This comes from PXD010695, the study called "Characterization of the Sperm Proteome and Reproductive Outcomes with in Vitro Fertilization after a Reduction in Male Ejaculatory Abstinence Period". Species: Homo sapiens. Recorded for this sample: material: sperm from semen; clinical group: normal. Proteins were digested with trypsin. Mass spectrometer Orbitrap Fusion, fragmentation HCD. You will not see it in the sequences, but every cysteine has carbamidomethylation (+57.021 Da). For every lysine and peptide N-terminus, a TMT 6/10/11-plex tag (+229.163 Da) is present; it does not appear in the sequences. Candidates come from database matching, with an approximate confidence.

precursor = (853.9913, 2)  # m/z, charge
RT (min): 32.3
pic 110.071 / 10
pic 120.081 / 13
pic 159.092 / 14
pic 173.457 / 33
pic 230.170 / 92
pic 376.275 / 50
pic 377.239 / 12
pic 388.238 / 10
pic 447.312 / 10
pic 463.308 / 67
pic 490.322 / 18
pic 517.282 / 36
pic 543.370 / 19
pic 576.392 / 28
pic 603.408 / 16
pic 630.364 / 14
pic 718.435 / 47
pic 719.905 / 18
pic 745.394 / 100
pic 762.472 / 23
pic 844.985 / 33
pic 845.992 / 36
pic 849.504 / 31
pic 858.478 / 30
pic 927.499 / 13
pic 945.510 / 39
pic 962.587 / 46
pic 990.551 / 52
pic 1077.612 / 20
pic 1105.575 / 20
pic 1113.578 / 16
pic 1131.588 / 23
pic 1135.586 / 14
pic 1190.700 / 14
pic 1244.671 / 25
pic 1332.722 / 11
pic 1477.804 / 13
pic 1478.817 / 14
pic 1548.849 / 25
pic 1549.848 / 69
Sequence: GTELDLSWISK - very high, 99%
Modifications: only the fixed ones; Calculated monoisotopic mass: 1705.9656 Da; Precursor mass error: +1.4 ppm; Cleavages seen: 9 of 10; Protein match: Deoxyribose-phosphate aldolase (DERA, Q9Y315); Order not shown by the fragments: G1-T2
Interpreted peaks: imm. W = 159.092, whole tag = 230.170, y1 = 376.275, b2 = 388.238, y2 = 463.308, b3 = 517.282, y3 = 576.392, b4 = 630.364, b5 = 745.394, y4 = 762.472, parent-H2O++ = 844.985, y5 = 849.504, b6 = 858.478, b7-H2O = 927.499, b7 = 945.510, y6 = 962.587, y7 = 1077.612, b8-H2O = 1113.578, b8 = 1131.588, y8 = 1190.700, b9 = 1244.671